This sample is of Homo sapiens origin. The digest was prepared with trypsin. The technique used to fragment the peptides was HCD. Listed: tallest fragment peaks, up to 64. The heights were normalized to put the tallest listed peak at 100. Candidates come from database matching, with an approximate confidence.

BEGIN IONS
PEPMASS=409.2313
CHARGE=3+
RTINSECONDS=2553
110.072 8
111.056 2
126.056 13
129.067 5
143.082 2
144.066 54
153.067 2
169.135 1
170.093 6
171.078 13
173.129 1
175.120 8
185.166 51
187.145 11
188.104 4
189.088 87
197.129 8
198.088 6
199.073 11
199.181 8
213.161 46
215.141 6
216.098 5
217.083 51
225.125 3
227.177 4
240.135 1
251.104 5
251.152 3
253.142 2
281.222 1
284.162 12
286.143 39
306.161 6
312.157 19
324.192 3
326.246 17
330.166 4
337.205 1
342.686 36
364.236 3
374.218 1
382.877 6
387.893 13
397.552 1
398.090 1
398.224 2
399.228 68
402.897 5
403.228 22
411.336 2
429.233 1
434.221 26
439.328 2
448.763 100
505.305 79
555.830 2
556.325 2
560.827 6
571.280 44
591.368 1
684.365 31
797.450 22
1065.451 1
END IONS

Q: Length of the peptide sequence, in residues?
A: A total of 10 residues.

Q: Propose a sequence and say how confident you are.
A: N(deam)TLVLLHQMR, 0.99

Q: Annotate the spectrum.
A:
- 110.072: imm. H
- 175.120: y1
- 185.166: LV-CO internal
- 187.145: TL-CO internal
- 189.088: a2
- 197.129: TL-H2O internal
- 199.073: b2-H2O
- 199.181: LL-CO internal
- 213.161: LV internal
- 215.141: TL internal
- 217.083: b2
- 227.177: LL internal
- 251.152: LH internal
- 286.143: y4++
- 306.161: y2
- 312.157: b3-H2O
- 326.246: LVL internal
- 330.166: b3
- 337.205: y8+++
- 342.686: y5++
- 364.236: LLH internal
- 399.228: y6++
- 403.228: precursor-H2O+++
- 429.233: b4
- 434.221: y3
- 439.328: LVLL internal
- 448.763: y7++
- 505.305: y8++
- 555.830: y9++
- 571.280: y4
- 684.365: y5
- 797.450: y6